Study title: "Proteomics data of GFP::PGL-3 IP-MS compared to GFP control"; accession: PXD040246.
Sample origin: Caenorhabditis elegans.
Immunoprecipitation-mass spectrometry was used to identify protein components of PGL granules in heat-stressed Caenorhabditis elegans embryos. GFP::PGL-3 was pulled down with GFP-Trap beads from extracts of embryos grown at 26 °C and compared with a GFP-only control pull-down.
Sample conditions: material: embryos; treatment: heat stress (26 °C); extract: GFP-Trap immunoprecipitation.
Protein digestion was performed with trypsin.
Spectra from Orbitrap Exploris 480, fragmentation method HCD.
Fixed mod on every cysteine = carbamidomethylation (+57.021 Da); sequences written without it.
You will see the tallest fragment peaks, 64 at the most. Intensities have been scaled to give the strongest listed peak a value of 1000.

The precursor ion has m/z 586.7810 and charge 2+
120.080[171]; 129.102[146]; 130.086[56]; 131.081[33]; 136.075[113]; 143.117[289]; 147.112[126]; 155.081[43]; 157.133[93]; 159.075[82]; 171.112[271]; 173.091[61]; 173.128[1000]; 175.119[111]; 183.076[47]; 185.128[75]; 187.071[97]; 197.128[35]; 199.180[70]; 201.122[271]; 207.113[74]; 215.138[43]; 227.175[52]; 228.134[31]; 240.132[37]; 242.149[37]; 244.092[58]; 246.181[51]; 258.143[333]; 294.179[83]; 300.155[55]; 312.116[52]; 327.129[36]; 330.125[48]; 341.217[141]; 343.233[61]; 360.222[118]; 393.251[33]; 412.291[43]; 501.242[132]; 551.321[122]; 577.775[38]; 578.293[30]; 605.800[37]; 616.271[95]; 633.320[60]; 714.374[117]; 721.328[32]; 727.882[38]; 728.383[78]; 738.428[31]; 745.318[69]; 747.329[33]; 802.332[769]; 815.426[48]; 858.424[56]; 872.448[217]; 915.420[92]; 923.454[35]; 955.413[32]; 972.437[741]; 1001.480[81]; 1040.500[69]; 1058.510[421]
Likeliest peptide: SLGIGEDYYR
Conf.: 99%
Formula: C52H77N13O18 | Precursor error: -3.0 ppm | Explained intensity: 60% | Backbone bonds with an ion: 7 of 9 | Protein's organism: Caenorhabditis elegans | Order not shown by the fragments: S1-L2
Identified fragments:
175.119	y1
501.242	y3
616.271	y4
745.318	y5
802.332	y6
915.420	y7
972.437	y8
201.122	b2
258.143	b3
955.413	y8-NH3
240.132	b3-H2O
173.128	a2
577.775	p-H2O++
143.117	internal LG-CO
159.075	internal GE-CO
171.112	internal LG
187.071	internal GE
228.134	internal GIG
300.155	internal IGE
327.129	internal YY
341.217	internal LGIG
136.075	immonium Y